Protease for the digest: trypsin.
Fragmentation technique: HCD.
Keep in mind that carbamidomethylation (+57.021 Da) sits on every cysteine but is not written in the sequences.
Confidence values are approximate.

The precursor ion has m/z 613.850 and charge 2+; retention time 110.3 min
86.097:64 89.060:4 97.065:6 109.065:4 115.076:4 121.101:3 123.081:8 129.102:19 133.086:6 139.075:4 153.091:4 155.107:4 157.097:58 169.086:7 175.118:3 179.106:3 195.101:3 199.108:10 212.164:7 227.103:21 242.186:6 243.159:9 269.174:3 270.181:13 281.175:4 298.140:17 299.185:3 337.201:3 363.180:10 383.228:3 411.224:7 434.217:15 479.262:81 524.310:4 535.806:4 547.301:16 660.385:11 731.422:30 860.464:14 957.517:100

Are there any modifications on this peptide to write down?
Yes, the peptide carries carbamylation on the N-terminus.

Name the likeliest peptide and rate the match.
- (+43.01)-LIPEALLAGMR, firm

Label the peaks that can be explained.
957.517	y9
479.262	y9++
86.097	immonium L/I
157.097	b1
731.422	y7
227.103	int PE
129.102	a1
298.140	int PEA
547.301	y5
434.217	y4
860.464	y8
270.181	b2
660.385	y6
199.108	int PE-CO
363.180	y3
411.224	int IPEA
242.186	a2
524.310	int PEALL
535.806	y10++
175.118	y1

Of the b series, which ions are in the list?
b1 and b2.

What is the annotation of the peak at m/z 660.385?
The signal at m/z 660.385 is annotated y6: the last 6 residues (LLAGMR), charge 1+.